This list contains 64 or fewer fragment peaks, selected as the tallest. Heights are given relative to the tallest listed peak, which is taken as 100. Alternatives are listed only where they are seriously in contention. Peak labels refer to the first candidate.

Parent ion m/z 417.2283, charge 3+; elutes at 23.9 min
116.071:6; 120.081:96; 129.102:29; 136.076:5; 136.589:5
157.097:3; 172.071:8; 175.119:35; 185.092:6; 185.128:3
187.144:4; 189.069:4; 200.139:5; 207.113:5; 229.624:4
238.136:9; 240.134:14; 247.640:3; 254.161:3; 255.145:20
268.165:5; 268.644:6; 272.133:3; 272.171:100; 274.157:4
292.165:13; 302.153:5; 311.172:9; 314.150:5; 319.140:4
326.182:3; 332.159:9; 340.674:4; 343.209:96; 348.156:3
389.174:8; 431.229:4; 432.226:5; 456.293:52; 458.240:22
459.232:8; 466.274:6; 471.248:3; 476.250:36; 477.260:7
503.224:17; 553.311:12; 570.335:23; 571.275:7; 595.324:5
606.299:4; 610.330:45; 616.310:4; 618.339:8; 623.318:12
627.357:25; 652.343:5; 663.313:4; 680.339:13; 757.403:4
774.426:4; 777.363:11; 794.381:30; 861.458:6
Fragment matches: 175.12 = y1, 272.17 = y2, 136.59 = y2++, 343.21 = y3, 456.29 = y4, 570.34 = y5, 627.36 = y6, 774.43 = y7, 861.46 = y8, 431.23 = y8++, 292.17 = b2, 476.25 = b4, 623.32 = b5, 680.34 = b6, 340.67 = b6++, 794.38 = b7, 254.16 = y2-H2O, 255.15 = y2-NH3, 326.18 = y3-NH3, 553.31 = y5-NH3, 610.33 = y6-NH3, 757.40 = y7-NH3, 471.25 = y9-NH3++, 274.16 = b2-H2O, 458.24 = b4-H2O, 229.62 = b4-H2O++, 663.31 = b6-NH3, 332.16 = b6-NH3++, 777.36 = b7-NH3, 595.32 = a5, 652.34 = a6, 157.10 = internal-PS-CO, 172.07 = internal-GN, 185.09 = internal-PS, 185.13 = internal-LA, 319.14 = internal-FGN, 348.16 = internal-YPS, 432.23 = internal-FGNL, 503.22 = internal-PSFGN, 616.31 = internal-PSFGNL, 120.08 = F immonium, 136.08 = Y immonium
ID: KYPSFGNLAPR, probability 99%
Modifications: none
Intensity explained: 82%
Bonds covered: 9 of 10
Source protein: succinate dehydrogenase (Amuc_0985, B2UQS9)
Stretches of unproven order: K1-Y2

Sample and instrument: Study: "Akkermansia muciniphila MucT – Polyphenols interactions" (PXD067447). Organism of origin: Akkermansia muciniphila ATCC BAA-835. The sample: strain: MucT (ATCC BAA-835); material: cells; medium: basal medium; treatment: vehicle control; time: 21 h. Protein digestion was performed with trypsin. Note that the data were acquired on Orbitrap Exploris 480 with HCD fragmentation.